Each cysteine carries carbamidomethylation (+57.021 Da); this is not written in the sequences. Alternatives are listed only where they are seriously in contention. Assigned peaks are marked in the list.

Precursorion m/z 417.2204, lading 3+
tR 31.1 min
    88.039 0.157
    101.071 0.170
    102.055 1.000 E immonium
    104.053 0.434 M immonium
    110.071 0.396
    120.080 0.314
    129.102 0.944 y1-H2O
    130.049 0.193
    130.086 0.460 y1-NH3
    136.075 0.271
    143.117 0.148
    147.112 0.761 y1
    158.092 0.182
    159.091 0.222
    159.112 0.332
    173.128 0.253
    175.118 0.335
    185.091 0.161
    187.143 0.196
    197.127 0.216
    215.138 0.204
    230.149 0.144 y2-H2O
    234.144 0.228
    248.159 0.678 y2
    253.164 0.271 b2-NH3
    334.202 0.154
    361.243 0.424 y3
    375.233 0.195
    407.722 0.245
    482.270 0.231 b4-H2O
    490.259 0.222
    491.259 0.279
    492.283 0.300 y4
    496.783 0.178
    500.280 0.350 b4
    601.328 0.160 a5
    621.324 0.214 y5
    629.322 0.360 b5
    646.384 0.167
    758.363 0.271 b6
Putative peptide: LRETEEMLTK - 99%
Modified residues: none | Chemical formula: C52H92N14O19S | Calculated monoisotopic mass: 1248.6384 Da | Error: +0.8 ppm | Explained intensity: 56% | Cleavages seen: 6 of 9 | Precursor neutral mass: 1248.639 Da | Residues whose order the peaks leave open: L1-T4

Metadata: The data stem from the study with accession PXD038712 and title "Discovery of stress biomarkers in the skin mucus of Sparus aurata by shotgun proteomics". The sample analysed here came from Sparus aurata. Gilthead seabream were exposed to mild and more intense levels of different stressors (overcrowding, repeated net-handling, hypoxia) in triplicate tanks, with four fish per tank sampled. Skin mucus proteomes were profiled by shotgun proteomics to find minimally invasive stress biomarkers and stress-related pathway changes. Sample details: material: skin mucus; treatment: hypoxia. Enzyme used for proteolysis: trypsin. The instrument in this experiment was Q Exactive.